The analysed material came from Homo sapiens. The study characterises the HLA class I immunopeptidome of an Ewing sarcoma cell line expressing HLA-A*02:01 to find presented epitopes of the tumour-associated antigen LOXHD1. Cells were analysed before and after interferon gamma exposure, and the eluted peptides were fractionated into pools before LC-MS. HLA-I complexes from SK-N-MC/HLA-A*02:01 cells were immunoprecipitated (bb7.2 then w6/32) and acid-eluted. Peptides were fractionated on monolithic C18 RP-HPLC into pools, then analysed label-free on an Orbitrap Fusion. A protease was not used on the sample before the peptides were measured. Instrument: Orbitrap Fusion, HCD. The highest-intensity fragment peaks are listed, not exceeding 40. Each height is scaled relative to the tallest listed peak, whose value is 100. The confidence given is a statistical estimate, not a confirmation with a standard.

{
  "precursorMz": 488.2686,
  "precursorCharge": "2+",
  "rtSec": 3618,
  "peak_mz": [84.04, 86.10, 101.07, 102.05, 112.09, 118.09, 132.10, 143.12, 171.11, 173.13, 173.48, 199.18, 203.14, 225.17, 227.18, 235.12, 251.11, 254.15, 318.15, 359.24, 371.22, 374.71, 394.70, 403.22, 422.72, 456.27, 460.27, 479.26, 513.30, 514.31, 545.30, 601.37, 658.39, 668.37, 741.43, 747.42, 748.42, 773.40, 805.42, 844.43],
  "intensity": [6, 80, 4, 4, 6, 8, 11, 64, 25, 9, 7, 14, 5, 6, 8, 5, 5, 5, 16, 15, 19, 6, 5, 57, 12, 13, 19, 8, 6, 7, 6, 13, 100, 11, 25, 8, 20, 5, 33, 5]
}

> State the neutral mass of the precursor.
974.523 Da, calculated as (m/z − 1.00728) × 2.

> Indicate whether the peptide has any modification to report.
Yes, it carries oxidation on M3.

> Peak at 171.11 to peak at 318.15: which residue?
A difference of 147.04 is observed; it matches methionine (M) with oxidation, residue mass 147.04.

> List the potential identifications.
GLM[Oxidation]GLERAL
Conf.: 99%

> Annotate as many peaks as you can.
y1 at 132.10 | y2 at 203.14 | y3 at 359.24 | y5 at 601.37 | y6 at 658.39 | y7 at 805.42 | y7^2 at 403.22 | b2 at 171.11 | b3 at 318.15 | b7 at 773.40 | b8 at 844.43 | b8^2 at 422.72 | y7-CH4SO at 741.43 | y7-CH4SO^2 at 371.22 | y7-NH3^2 at 394.70 | b3-CH4SO at 254.15 | a2 at 143.12 | p-CH4SO^2 at 456.27 | p-H2O^2 at 479.26 | immonium E-H2O at 84.04 | immonium L/I at 86.10 | immonium E at 102.05 | immonium R-NH3 at 112.09